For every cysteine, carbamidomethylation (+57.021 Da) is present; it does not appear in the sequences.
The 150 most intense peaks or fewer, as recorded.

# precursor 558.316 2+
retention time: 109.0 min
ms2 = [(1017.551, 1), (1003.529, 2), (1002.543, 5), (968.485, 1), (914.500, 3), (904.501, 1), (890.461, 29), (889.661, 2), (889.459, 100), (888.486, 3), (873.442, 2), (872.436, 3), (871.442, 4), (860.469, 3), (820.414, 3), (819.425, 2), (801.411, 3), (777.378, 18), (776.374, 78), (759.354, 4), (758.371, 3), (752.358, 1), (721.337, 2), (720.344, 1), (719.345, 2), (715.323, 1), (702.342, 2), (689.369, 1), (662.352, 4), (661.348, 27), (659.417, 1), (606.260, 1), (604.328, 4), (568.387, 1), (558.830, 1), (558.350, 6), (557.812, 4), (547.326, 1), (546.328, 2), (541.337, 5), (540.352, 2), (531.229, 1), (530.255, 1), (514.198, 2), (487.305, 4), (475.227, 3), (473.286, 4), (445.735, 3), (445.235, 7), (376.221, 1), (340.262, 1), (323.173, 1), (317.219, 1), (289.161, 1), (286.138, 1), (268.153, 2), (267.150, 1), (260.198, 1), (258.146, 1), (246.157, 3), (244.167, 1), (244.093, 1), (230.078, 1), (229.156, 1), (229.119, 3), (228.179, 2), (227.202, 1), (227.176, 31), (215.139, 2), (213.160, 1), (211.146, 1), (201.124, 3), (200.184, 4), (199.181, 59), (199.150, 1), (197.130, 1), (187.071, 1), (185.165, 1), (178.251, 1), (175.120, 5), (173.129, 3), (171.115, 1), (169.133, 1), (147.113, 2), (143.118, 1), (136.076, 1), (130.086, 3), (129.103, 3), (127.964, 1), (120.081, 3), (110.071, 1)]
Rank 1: LILN[Deamidated]GMNIAR, 99%
Elemental formula: C48H86N14O14S
Monoisotopic mass: 1114.6169 Da
Matched intensity: 75%
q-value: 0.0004
Species: Caenorhabditis elegans
Measured neutral mass: 1114.617 Da
Peak assignments: 175.120 = y1 | 199.181 = a2 | 200.184 = a2 isotope | 201.124 = int. LN[Deamidated]-CO | 227.176 = b2 | 228.179 = b2 isotope | 229.119 = int. LN[Deamidated] | 246.157 = y2 | 340.262 = b3 | 445.235 = y8 2+ | 445.735 = y8 2+ isotope | 473.286 = y4 | 604.328 = y5 | 661.348 = y6 | 662.352 = y6 isotope | 759.354 = y7-NH3 | 776.374 = y7 | 777.378 = y7 isotope | 889.459 = y8 | 890.461 = y8 isotope | 1002.543 = y9

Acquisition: The specimen is from Caenorhabditis elegans. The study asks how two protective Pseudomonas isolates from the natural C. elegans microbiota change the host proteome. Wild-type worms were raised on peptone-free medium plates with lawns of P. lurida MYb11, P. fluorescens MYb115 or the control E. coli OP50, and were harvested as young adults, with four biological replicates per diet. The sample: material: whole body; genotype: wild type; treatment: Escherichia coli OP50 (control); time: 12 h post L4 (young adult); medium: peptone-free medium plates. Digestion: trypsin. The mass spectrometer used was Orbitrap Fusion Lumos, with HCD as the fragmentation method.